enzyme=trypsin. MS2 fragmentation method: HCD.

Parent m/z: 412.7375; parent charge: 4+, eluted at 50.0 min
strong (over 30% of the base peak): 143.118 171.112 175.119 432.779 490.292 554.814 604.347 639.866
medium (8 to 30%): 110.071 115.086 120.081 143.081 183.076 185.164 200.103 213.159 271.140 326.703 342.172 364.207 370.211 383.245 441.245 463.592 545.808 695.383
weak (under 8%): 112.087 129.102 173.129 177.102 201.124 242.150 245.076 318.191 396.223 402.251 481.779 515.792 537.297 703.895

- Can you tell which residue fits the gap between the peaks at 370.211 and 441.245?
  The interval measures 71.034 and matches alanine (A), residue mass 71.037.

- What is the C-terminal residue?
  Arginine, symbol R.

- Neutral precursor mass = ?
  1646.921 Da, from (m/z − 1.00728) × 4.

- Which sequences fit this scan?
  VAAQAVEDVLHIARR
Match confidence: 0.99

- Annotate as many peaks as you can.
  y1 175.119, y5++ 326.703, y6++ 383.245, y7++ 432.779, y8++ 490.292, y9++ 554.814, y10++ 604.347, y11++ 639.866, y12++ 703.895, b2 171.112, b3 242.150, b4 370.211, b5 441.245, y5-NH3++ 318.191, y8-NH3++ 481.779, y9-H2O++ 545.808, y12-NH3++ 695.383, a2 143.118, int. AA-CO 115.086, int. AA 143.081, int. VL-CO 185.164, int. AQ 200.103, int. VL 213.159, int. ED 245.076, int. AAQ 271.140, immonium H 110.071, immonium R-NH3 112.087

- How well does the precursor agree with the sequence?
  The theoretical value, m/z 412.7377, yields a relative error of -0.4 ppm.

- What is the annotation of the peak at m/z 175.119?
  The annotation at m/z 175.119 is y1, which stands for the last residue (R), charge 1+.

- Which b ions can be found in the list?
  b2, b3, b4 and b5.